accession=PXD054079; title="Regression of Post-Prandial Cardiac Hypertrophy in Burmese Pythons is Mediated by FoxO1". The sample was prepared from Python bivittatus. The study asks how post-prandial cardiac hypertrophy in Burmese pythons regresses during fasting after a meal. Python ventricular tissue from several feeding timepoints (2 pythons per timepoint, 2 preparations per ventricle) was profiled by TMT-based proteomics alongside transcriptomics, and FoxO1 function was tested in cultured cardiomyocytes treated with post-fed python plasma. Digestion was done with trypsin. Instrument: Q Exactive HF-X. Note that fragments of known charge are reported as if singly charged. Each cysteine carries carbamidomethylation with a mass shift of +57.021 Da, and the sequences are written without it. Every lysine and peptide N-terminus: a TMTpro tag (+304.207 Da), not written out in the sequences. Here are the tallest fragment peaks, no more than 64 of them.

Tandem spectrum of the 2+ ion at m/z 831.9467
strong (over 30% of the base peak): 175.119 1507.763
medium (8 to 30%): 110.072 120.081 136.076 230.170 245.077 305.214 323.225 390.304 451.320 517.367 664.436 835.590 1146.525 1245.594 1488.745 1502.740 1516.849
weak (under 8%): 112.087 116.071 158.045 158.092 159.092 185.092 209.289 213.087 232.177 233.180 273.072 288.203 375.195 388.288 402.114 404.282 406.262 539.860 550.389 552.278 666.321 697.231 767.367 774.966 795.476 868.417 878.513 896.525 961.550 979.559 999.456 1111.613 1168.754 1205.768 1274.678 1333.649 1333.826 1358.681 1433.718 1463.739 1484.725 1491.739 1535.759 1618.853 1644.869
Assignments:
175.12	y1 +R
552.28	y4 +YVD
666.32	y5 +N
767.37	y6 +T
868.42	y7 +T
999.46	y8 +M
1146.53	y9 +F
1245.59	y10 +V
517.37	b2 +LV
664.44	b3 +F
795.48	b4 +M
896.53	b5 +T
1111.61	b7 +TN
1274.68	b8 +Y
158.09	y1-NH3
878.51	b5-H2O
979.56	b6-H2O
390.30	a1
112.09	Imm-R-NH3
120.08	Imm-F
136.08	Imm-Y
305.21	tag ion
Peptide: LVFMTTNYVDR
Probability: 99%
Modifications: only the fixed ones
Molecular formula: C69[13C]7H120N16[15N]2O21S
Monoisotopic mass: 1661.8772 Da
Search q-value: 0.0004
Stretches of unproven order: V9-D10